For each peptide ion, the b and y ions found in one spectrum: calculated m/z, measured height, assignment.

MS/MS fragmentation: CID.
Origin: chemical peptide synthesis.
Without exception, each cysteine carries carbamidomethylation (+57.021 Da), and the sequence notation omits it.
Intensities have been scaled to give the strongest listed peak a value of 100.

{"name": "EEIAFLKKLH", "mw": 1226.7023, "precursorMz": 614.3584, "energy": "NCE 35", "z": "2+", "mz": [485.316, 1072.640, 785.503, 590.282, 638.435, 856.540, 525.351, 549.837, 536.824, 703.366, 397.256, 428.774, 259.092, 269.161, 959.556, 969.624, 393.255, 416.234, 443.214, 372.177, 480.282, 831.461], "rel_int": [100, 95, 84, 68, 68, 63, 58, 58, 42, 42, 37, 32, 21, 21, 21, 21, 16, 16, 16, 11, 11, 11], "annotation": ["y8^2+", "b9", "y6", "b5", "y5", "y7", "y4", "y9^2+", "b9^2+", "b6", "y3", "y7^2+", "b2", "y2", "b8", "y8", "y6^2+", "b7^2+", "b4", "b3", "b8^2+", "b7"]}

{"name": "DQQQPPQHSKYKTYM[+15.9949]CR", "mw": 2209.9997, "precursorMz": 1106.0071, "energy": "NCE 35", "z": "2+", "mz": [1048.494, 856.406, 1711.804, 1252.581, 1389.640, 746.296, 874.391, 959.433, 1037.454, 1465.718, 1046.465, 1165.549, 1174.560, 1614.752, 500.210], "rel_int": [100, 93, 25, 14, 14, 11, 11, 11, 11, 11, 7, 7, 7, 7, 4], "annotation": ["y16^2+", "y13^2+", "y13", "y9", "y10", "y5", "y6", "b8", "y7", "b12", "b9", "y8", "b10", "y12", "b4"]}

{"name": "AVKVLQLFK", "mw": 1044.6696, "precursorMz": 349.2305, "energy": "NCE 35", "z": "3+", "mz": [438.289, 407.265, 487.823, 171.113, 320.213, 294.181, 535.324, 256.184, 511.360, 639.419, 204.136, 268.166, 398.276, 747.476], "rel_int": [100, 19, 12, 10, 6, 5, 4, 2, 2, 2, 1, 1, 1, 1], "annotation": ["y7^2+", "y3", "y8^2+", "b2", "b6^2+", "y2", "y4", "b5^2+", "b5", "b6", "y3^2+", "y4^2+", "b4", "y6"]}

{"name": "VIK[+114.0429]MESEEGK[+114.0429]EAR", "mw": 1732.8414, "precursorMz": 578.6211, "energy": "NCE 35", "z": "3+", "mz": [761.352, 640.283, 674.358, 817.894, 455.298, 510.241, 375.199, 803.401, 246.156, 337.683, 213.160, 715.381, 744.854, 402.204, 617.337, 680.332, 931.455, 1019.475, 309.172, 780.372, 932.443, 1148.518], "rel_int": [100, 18, 9, 7, 6, 6, 5, 5, 4, 4, 3, 3, 3, 2, 2, 2, 2, 2, 1, 1, 1, 1], "annotation": ["y11^2+", "y10^2+", "y5", "y12^2+", "b3", "y8^2+", "y3", "y6", "y2", "y5^2+", "b2", "b5", "b11^2+", "y6^2+", "y4", "b10^2+", "b7", "y8", "y4^2+", "b12^2+", "y7", "y9"]}

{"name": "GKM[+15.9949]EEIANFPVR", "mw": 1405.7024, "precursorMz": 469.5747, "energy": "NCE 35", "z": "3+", "mz": [371.240, 518.309, 388.186, 632.352, 352.668, 445.208, 704.328, 316.679, 591.244, 775.365, 186.124, 408.740, 703.389, 611.300, 259.658, 175.119, 616.803, 462.202, 567.268, 274.187, 333.159, 889.408, 296.126, 537.783, 675.348, 1036.477, 167.083], "rel_int": [100, 88, 69, 51, 34, 26, 22, 20, 17, 14, 12, 12, 11, 10, 9, 8, 8, 7, 6, 5, 5, 5, 4, 4, 3, 2, 1], "annotation": ["y3", "y4", "b7^2+", "y5", "b6^2+", "b8^2+", "b6", "y5^2+", "b5", "b7", "b2", "y7^2+", "y6", "y10^2+", "y4^2+", "y1", "b11^2+", "b4", "b10^2+", "y2", "b3", "b8", "b5^2+", "y9^2+", "y11^2+", "b9", "b3^2+"]}